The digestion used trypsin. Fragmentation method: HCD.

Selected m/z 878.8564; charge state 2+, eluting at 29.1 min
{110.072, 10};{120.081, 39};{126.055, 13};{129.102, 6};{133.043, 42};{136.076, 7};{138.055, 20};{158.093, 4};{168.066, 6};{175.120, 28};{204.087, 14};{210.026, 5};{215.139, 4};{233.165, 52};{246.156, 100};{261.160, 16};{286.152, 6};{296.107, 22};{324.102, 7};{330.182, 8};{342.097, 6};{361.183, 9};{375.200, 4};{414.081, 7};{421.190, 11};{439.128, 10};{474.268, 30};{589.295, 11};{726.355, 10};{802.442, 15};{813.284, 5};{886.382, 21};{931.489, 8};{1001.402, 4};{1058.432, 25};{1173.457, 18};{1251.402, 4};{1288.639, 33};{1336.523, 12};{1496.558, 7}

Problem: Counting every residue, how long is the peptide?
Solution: A total of 14 residues.

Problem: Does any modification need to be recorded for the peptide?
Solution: Yes, the peptide carries carbamidomethylation on C3 and carbamidomethylation on C8.

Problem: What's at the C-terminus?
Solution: Arginine (R).

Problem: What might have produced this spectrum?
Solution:
  FIC[Carbamidomethyl]YDGDC[Carbamidomethyl]HDLDAR (0.99)

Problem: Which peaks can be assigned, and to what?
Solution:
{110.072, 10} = imm H;{120.081, 39} = imm F;{126.055, 13} = ?;{129.102, 6} = ?;{133.043, 42} = imm C(cam);{136.076, 7} = imm Y;{138.055, 20} = ?;{158.093, 4} = y1-NH3;{168.066, 6} = ?;{175.120, 28} = y1;{204.087, 14} = ?;{210.026, 5} = ?;{215.139, 4} = ?;{233.165, 52} = a2;{246.156, 100} = y2;{261.160, 16} = b2;{286.152, 6} = ?;{296.107, 22} = internal C[Carbamidomethyl]Y-CO;{324.102, 7} = internal C[Carbamidomethyl]Y;{330.182, 8} = ?;{342.097, 6} = ?;{361.183, 9} = y3;{375.200, 4} = ?;{414.081, 7} = ?;{421.190, 11} = b3;{439.128, 10} = internal C[Carbamidomethyl]YD;{474.268, 30} = y4;{589.295, 11} = y5;{726.355, 10} = y6;{802.442, 15} = ?;{813.284, 5} = ?;{886.382, 21} = y7;{931.489, 8} = ?;{1001.402, 4} = y8;{1058.432, 25} = y9;{1173.457, 18} = y10;{1251.402, 4} = ?;{1288.639, 33} = ?;{1336.523, 12} = y11;{1496.558, 7} = y12

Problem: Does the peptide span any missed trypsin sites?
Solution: Zero missed sites.